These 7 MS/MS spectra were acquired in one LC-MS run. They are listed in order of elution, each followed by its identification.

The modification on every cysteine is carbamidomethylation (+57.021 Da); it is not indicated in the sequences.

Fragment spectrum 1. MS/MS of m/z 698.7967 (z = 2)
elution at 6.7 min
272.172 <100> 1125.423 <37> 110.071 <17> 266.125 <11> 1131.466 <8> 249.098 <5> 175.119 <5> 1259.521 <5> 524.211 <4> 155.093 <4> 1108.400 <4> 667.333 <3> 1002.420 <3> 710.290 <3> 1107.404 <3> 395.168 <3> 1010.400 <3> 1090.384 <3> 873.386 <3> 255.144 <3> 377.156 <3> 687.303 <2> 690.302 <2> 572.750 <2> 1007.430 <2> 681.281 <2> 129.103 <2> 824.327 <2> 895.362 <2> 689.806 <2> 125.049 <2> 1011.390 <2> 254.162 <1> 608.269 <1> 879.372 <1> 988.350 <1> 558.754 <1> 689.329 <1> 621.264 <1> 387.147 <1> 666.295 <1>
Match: HQEEWNADDPR (confident)
Precursor error: -1.1 ppm
Fragment matches: imm. H 110.071, y1+ 175.119, b2-NH3+ 249.098, y2-H2O+ 254.162, y2-NH3+ 255.144, b2+ 266.125, y2+ 272.172, b3-H2O+ 377.156, b3+ 395.168, b4+ 524.211, y10-H2O++ 621.264, y6+ 687.303, b5+ 710.290, b6+ 824.327, y7+ 873.386, b7+ 895.362, y8+ 1002.420, b8+ 1010.400, b9-H2O+ 1107.404, b9-NH3+ 1108.400, b9+ 1125.423, y9+ 1131.466, y10+ 1259.521

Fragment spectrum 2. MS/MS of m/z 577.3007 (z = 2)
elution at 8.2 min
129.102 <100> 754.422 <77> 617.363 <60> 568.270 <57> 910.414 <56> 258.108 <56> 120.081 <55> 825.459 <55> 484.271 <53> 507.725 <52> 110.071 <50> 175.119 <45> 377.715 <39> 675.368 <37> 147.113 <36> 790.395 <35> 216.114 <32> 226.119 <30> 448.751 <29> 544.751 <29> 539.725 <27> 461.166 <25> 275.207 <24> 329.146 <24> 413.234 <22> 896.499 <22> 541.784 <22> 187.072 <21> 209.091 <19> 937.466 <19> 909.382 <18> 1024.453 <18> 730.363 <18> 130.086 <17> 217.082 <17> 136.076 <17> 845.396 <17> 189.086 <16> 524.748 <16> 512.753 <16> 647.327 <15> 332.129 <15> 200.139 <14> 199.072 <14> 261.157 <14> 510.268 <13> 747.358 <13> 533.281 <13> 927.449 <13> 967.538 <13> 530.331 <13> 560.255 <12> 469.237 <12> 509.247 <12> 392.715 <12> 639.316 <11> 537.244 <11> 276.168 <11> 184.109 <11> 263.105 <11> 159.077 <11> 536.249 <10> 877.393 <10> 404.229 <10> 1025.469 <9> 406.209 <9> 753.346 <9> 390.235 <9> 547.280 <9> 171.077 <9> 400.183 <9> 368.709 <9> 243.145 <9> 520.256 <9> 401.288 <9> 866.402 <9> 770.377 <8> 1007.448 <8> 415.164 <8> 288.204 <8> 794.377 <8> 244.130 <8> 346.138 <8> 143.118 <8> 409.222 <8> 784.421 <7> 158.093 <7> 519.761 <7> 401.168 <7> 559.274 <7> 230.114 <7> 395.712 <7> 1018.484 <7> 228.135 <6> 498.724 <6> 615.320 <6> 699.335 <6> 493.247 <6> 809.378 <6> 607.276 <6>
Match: ADAAAHSEILR (confident)
Precursor error: -1.6 ppm
Fragment matches: imm. H 110.071, y1-NH3+ 158.093, a2+ 159.077, y1+ 175.119, b2+ 187.072, a3+ 230.114, b3+ 258.108, y2+ 288.204, b4+ 329.146, y6-H2O++ 368.709, y6++ 377.715, b5+ 400.183, y3+ 401.288, y7-H2O++ 404.229, y7++ 413.234, y8++ 448.751, y9++ 484.271, a6+ 509.247, y4+ 530.331, b6+ 537.244, y10++ 541.784, y5+ 617.363, y6+ 754.422, y7+ 825.459, b9+ 866.402, y8+ 896.499, y9+ 967.538
Likely co-fragmented peptide: ESFDVGEDKK/2 at m/z 577.27, with y1+ 147.113, b2+ 217.082, y2+ 275.207, y3+ 390.235, y6+ 675.368, y7+ 790.395, y8+ 937.466

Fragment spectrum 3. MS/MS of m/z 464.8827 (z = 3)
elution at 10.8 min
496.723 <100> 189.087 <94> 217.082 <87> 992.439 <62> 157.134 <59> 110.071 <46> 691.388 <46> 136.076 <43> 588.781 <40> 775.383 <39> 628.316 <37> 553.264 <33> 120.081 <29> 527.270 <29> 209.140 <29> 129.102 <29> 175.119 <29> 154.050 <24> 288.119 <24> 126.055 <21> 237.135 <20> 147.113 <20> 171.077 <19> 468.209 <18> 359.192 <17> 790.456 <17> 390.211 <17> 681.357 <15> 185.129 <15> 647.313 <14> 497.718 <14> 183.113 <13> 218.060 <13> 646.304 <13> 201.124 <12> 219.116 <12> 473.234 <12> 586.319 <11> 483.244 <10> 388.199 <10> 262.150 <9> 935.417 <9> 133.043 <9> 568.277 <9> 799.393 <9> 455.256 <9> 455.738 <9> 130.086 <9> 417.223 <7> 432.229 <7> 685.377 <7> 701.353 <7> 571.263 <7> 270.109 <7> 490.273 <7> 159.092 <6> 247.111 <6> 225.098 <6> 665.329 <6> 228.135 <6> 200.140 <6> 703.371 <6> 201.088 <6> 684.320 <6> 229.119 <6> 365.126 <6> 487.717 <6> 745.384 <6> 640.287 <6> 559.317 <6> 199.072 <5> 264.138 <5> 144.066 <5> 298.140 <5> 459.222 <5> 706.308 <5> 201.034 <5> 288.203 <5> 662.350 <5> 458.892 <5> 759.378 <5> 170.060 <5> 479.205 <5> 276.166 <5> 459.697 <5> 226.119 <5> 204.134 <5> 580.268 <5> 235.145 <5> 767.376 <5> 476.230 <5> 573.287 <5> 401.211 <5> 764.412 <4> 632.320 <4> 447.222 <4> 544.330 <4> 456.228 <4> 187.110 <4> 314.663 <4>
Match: SEAIGCFTHQSR (confident)
Precursor error: +0.8 ppm
Fragment matches: imm. H 110.071, imm. F 120.081, imm. C(cam) 133.043, int. AI-CO 157.134, y1+ 175.119, int. AI 185.129, a2+ 189.087, b2-H2O+ 199.072, int. EA 201.088, b2+ 217.082, int. GC 218.060, y2+ 262.150, y4++ 264.138, b3-H2O+ 270.109, b3+ 288.119, y5++ 314.663, int. GCF 365.126, y6++ 388.199, y3+ 390.211, y7-NH3++ 459.697, y7++ 468.209, y8-H2O++ 487.717, y8++ 496.723, y4+ 527.270, y9++ 553.264, y10-NH3++ 580.268, y10++ 588.781, y5+ 628.316, y6+ 775.383, y7+ 935.417, y8+ 992.439

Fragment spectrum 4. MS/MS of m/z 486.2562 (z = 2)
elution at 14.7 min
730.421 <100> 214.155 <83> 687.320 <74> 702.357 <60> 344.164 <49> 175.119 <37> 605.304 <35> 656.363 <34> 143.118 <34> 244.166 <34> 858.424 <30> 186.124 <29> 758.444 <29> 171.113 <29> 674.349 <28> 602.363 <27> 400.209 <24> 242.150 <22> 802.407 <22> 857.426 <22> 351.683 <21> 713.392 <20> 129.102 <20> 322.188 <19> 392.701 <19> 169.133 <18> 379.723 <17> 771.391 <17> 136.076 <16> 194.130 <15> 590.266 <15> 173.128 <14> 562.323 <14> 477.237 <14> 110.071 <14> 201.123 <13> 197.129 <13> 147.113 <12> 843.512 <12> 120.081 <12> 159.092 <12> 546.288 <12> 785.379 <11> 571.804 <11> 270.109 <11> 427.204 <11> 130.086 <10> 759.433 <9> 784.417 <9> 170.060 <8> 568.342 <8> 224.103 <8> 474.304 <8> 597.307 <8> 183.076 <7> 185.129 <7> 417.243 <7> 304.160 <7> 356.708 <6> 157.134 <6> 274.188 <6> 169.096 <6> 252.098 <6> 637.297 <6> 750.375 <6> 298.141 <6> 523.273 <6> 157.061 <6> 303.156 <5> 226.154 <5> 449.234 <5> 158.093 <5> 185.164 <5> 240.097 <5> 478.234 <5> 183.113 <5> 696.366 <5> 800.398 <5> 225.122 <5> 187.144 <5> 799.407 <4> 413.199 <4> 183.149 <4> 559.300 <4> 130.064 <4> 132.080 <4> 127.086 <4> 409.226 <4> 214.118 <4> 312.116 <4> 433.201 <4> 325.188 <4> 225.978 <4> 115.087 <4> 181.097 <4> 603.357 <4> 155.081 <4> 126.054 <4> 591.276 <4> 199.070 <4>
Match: LSDPSDLPK (fairly confident)
Precursor error: +0.7 ppm
Fragment matches: y1-H2O+ 129.102, y1-NH3+ 130.086, y1+ 147.113, a2+ 173.128, b2-H2O+ 183.113, b2+ 201.123, y2-H2O+ 226.154, y2+ 244.166, b3-H2O+ 298.141, b4+ 413.199, y5+ 559.300, y6+ 656.363, y7+ 771.391, y8+ 858.424

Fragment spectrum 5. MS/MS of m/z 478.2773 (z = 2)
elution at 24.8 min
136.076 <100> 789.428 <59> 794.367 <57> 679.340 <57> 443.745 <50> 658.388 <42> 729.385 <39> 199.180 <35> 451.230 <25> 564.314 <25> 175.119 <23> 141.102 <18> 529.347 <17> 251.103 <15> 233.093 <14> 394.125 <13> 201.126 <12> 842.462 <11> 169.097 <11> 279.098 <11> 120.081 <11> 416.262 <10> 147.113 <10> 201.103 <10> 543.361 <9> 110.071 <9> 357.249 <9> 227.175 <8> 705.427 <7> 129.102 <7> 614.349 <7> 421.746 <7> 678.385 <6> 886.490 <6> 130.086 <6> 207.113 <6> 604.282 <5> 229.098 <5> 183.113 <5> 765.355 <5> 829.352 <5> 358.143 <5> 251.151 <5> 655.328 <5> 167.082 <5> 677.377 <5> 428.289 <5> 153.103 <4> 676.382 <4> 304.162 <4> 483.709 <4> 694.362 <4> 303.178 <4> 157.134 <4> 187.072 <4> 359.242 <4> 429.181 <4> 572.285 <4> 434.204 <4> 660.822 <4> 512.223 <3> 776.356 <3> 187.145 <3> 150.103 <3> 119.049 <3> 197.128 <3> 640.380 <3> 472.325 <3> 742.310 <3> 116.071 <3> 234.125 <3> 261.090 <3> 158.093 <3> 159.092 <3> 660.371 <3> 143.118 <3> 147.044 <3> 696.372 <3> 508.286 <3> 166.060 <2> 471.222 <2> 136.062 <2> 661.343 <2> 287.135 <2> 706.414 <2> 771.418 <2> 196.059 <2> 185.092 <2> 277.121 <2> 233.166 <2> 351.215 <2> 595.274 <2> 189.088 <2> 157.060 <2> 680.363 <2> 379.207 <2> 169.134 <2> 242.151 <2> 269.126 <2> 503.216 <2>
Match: LLDGEAPLK (fairly confident)
Precursor error: +1.5 ppm
Fragment matches: y1-H2O+ 129.102, y1-NH3+ 130.086, y1+ 147.113, a2+ 199.180, b2+ 227.175, y3+ 357.249, y4+ 428.289, y6+ 614.349, y7+ 729.385, y8+ 842.462
Likely co-fragmented peptide: YDDIFER/2 at m/z 479.22, with y1+ 175.119, b2+ 279.098, y2+ 304.162, b3+ 394.125, y3+ 451.230, y4+ 564.314, y5+ 679.340, y6+ 794.367

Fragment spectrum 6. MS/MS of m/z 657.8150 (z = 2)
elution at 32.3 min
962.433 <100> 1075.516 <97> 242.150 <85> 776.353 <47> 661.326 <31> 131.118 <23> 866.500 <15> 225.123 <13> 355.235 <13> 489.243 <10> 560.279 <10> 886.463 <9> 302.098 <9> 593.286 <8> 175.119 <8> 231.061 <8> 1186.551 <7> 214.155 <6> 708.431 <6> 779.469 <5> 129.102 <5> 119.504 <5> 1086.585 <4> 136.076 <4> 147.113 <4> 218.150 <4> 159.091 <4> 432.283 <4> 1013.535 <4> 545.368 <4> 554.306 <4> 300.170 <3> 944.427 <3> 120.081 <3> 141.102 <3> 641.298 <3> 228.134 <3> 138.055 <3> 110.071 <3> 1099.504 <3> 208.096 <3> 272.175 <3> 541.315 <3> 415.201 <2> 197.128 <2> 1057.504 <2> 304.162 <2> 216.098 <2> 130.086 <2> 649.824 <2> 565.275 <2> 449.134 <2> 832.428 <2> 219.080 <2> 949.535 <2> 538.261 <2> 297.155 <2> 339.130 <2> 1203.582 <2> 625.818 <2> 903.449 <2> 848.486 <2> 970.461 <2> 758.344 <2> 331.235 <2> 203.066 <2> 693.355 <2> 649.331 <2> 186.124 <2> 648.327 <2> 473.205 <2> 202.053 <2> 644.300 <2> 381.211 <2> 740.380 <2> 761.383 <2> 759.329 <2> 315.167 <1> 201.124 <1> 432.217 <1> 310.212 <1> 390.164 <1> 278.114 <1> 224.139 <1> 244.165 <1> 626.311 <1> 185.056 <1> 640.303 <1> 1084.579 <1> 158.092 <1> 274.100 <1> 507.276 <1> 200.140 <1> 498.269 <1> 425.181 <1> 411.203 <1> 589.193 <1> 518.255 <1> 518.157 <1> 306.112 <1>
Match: DDAM[Oxidation]SAYITLAK (fairly confident)
Precursor error: -1.4 ppm
Protein: Acyl-CoA binding domain containing 7 (ACBD7, A0A8D3BM50)
Fragment matches: y1-H2O+ 129.102, y1-NH3+ 130.086, imm. Y 136.076, y1+ 147.113, y2-H2O+ 200.140, y2-NH3+ 201.124, a2+ 203.066, y2+ 218.150, b2+ 231.061, a3+ 274.100, b3+ 302.098, y3+ 331.235, y4+ 432.283, b4+ 449.134, y9-H2O++ 498.269, y9++ 507.276, b5-H2O+ 518.157, y5+ 545.368, b6-H2O+ 589.193, parent-CH4SO++ 625.818, y6+ 708.431, y7+ 779.469, y8-H2O+ 848.486, y8+ 866.500, y9-CH4SO+ 949.535, y9+ 1013.535, y10+ 1084.579

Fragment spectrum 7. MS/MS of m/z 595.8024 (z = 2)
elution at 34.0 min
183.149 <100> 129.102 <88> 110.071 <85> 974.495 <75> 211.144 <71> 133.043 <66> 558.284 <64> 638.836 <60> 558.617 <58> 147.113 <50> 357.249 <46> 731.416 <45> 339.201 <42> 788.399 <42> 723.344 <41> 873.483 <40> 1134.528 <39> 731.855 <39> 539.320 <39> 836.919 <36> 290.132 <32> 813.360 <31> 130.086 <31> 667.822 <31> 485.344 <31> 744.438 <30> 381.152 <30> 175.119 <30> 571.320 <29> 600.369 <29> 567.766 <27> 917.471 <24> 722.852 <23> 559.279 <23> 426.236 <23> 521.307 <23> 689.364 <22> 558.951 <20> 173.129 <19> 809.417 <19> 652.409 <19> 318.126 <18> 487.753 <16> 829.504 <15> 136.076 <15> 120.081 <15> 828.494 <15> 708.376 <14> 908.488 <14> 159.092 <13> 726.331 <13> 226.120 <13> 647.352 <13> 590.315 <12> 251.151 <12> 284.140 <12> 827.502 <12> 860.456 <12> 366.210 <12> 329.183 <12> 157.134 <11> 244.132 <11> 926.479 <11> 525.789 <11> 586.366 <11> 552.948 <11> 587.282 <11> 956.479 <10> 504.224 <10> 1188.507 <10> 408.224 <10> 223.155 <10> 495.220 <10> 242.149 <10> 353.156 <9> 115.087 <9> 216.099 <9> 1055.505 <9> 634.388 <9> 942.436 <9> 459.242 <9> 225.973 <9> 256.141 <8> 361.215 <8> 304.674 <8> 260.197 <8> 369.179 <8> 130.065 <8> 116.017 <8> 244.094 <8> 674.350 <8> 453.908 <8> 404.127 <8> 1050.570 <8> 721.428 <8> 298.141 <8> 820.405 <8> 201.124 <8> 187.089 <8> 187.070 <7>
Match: MWESAVVAAAR (fairly confident)
Precursor error: -0.9 ppm
Fragment matches: imm. W 159.092, y1+ 175.119, a2+ 290.132, b2+ 318.126, y6+ 586.366, parent-NH3++ 587.282, y8+ 744.438, y9+ 873.483
Likely co-fragmented peptide: IPLQSLCGGEMDKPIK/3 at m/z 595.98, with y1+ 147.113, b2+ 211.144, y2+ 260.197, y3+ 357.249, y4+ 485.344, b5+ 539.320, y5+ 600.369, y6+ 731.416, y7+ 860.456, b9+ 926.479, y9+ 974.495, y10+ 1134.528

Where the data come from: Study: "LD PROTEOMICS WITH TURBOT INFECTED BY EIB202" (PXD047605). Species: Scophthalmus maximus. Experimental condition: material: liver lipid droplets; time: 48 hours post-injection; treatment: PBS injection (control). The digestion used trypsin. Precursors were fragmented using HCD; instrument: Q Exactive HF.